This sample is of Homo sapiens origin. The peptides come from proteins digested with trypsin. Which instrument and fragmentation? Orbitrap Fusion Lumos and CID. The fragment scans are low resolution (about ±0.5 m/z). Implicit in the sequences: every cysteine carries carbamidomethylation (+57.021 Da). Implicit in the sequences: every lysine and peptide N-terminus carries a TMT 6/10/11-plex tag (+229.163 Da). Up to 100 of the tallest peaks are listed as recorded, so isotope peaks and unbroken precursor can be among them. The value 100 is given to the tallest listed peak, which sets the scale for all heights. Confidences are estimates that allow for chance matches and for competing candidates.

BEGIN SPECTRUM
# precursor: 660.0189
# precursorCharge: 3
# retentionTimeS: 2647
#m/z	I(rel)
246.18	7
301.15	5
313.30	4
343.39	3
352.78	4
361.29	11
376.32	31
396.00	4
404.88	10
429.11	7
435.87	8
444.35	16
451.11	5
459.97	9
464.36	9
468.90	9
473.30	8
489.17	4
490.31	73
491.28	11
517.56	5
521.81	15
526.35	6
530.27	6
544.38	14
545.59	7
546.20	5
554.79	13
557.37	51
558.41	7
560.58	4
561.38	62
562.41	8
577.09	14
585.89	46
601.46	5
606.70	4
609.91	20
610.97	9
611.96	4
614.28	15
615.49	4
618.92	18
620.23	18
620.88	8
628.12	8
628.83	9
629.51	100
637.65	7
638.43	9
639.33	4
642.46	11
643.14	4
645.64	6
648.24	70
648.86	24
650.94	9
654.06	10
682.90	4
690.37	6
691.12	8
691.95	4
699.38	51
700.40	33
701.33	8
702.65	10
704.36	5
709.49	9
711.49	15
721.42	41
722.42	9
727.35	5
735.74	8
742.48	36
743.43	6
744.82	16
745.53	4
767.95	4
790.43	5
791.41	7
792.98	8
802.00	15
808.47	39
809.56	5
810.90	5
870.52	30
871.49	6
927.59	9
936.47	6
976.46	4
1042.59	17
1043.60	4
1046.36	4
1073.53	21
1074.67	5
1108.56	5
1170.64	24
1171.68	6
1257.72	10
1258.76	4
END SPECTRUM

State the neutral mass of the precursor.
1977.035 Da, which is the difference m/z − 1.00728 multiplied by 3.

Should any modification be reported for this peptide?
No modifications to list.

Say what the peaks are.
y1 at 376.32, y2 at 490.31, y3 at 561.38, y4 at 721.42, y4 2+ at 361.29, y5 at 808.47, y5 2+ at 404.88, y6 at 936.47, y6 2+ at 468.90, y7 2+ at 526.35, y8 at 1108.56, y8 2+ at 554.79, y9 2+ at 618.92, y10 2+ at 682.90, y11 2+ at 711.49, y12 2+ at 767.95, b2 at 444.35, b3 at 557.37, b4 at 614.28, b5 at 742.48, b6 at 870.52, b7 at 927.59, b7 2+ at 464.36, b8 at 1042.59, b8 2+ at 521.81, b9 at 1170.64, b9 2+ at 585.89, b10 at 1257.72, b10 2+ at 629.51, b11 2+ at 709.49, b12 2+ at 744.82, b13 2+ at 802.00, y2-NH3 at 473.30, y3-NH3 at 544.38, y4-NH3 at 704.36, y5-H2O at 790.43, y5-NH3 at 791.41, y9-H2O 2+ at 609.91, b13-H2O 2+ at 792.98, precursor-H2O 3+ at 654.06, y2 isotope at 491.28, b3 isotope at 558.41, y3 isotope at 562.41, y4 isotope at 722.42, b5 isotope at 743.43, y5 isotope at 809.56, b6 isotope at 871.49, b8 isotope at 1043.60, b9 isotope at 1171.68, b10 isotope at 1258.76

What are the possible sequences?
TIIGQQGDQSCANK, 99%

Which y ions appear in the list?
y1, y2, y3, y4, y5, y6, y7, y8, y9, y10, y11 and y12.

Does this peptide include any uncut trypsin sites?
None were missed.

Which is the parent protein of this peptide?
Replication factor C subunit 1 (RFC1, P35251), residues 597 to 610.